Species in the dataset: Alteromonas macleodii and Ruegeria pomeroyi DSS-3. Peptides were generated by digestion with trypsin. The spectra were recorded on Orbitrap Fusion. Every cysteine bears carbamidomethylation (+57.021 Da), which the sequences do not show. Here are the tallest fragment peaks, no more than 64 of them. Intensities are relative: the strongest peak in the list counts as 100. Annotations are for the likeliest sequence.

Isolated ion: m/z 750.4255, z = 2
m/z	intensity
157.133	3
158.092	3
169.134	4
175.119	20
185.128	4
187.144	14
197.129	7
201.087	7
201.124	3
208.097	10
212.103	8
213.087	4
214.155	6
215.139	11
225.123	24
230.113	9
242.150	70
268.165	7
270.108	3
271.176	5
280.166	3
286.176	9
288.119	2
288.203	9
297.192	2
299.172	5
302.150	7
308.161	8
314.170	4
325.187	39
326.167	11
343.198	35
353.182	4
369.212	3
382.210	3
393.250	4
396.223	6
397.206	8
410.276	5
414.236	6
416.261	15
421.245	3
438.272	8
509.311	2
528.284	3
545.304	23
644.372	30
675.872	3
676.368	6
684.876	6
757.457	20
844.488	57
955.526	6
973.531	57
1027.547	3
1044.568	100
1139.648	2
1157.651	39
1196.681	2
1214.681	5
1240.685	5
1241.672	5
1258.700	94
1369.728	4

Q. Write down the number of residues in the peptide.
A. Its length is 13 residues.

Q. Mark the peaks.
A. int. LA-CO = 157.133, y1-NH3 = 158.092, y1 = 175.119, int. LA = 185.128, int. TL-CO = 187.144, int. TL-H2O = 197.129, int. AE = 201.087, int. SL = 201.124, int. QT-H2O = 212.103, a2 = 214.155, int. TL = 215.139, b2-NH3 = 225.123, int. QT = 230.113, b2 = 242.150, int. TLA-H2O = 268.165, int. AES-H2O = 270.108, y2-NH3 = 271.176, int. TLA = 286.176, int. AES = 288.119, y2 = 288.203, int. LAE = 314.170, b3-H2O = 325.187, b3 = 343.198, y7-NH3++ = 414.236, y3 = 416.261, b4-H2O = 438.272, b5-H2O = 509.311, y4 = 545.304, y5 = 644.372, y12-H2O++ = 684.876, y6 = 757.457, y7 = 844.488, y8-H2O = 955.526, y8 = 973.531, y9-NH3 = 1027.547, y9 = 1044.568, y10-H2O = 1139.648, y10 = 1157.651, y11-H2O = 1240.685, y11-NH3 = 1241.672, y11 = 1258.700, y12-NH3 = 1369.728

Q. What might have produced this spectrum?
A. LQTLAESLVEQLR, confident

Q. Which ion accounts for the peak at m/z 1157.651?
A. m/z 1157.651 is due to y10, that is, the last 10 residues (LAESLVEQLR), charge 1+.

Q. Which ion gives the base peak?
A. For m/z 1044.568, the assignment is y9: the last 9 residues (AESLVEQLR), charge 1+.